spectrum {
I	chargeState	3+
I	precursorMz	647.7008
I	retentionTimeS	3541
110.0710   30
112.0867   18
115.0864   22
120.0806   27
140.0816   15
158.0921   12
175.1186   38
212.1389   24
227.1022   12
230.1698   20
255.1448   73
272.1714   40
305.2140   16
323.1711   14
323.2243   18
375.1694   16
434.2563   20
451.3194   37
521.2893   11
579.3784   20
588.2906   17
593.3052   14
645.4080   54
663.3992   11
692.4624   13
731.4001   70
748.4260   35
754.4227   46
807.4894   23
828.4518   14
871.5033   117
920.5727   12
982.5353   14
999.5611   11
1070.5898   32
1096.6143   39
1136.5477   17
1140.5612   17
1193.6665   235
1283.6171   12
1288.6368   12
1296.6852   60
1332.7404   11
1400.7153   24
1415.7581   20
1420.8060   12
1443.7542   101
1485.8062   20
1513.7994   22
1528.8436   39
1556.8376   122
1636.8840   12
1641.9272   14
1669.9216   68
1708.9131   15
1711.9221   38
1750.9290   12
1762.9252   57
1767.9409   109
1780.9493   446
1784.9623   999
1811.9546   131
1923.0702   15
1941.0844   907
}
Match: [+304.2071]-ESARPPQPEFLLPR (prob. 99%)
Calculated mass: 1940.0804 Da | Intensity explained: 50% | Cleavages seen: 11 of 13 | From protein: Caytaxin (Atcay, Q1M168) | Species: Rattus norvegicus | Order not shown by the fragments: A3-R4, P8-E9
Annotation: 112.0867 is immonium R-NH3 | 120.0806 is immonium F | 158.0921 is y1-NH3 | 175.1186 is y1 | 255.1448 is y2-NH3 | 272.1714 is y2 | 305.2140 is tag ion | 323.1711 is PPQ internal | 434.2563 is b1 | 521.2893 is b2 | 645.4080 is y5 | 731.4001 is b4-NH3 | 748.4260 is b4 | 754.4227 is y13 2+ | 828.4518 is b5-NH3 | 871.5033 is y7 | 982.5353 is y8-NH3 | 999.5611 is y8 | 1070.5898 is b7 | 1096.6143 is y9 | 1193.6665 is y10 | 1296.6852 is b9 | 1332.7404 is y11-NH3 | 1415.7581 is a10 | 1420.8060 is y12 | 1443.7542 is b10 | 1528.8436 is a11 | 1556.8376 is b11 | 1641.9272 is a12 | 1669.9216 is b12 | 1941.0844 is parent

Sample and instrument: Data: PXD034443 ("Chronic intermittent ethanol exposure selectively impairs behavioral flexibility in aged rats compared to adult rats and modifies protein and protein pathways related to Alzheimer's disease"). Taxonomy: Rattus norvegicus. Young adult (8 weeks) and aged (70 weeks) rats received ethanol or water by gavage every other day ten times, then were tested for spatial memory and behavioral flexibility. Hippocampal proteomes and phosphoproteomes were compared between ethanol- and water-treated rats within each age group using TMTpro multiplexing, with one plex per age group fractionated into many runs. Sample details: material: hippocampus; time: young adult (8 weeks old at start); tmt mix: ethanol gavage and water gavage rats; fraction: 24. Digest: trypsin. Run on Q Exactive HF.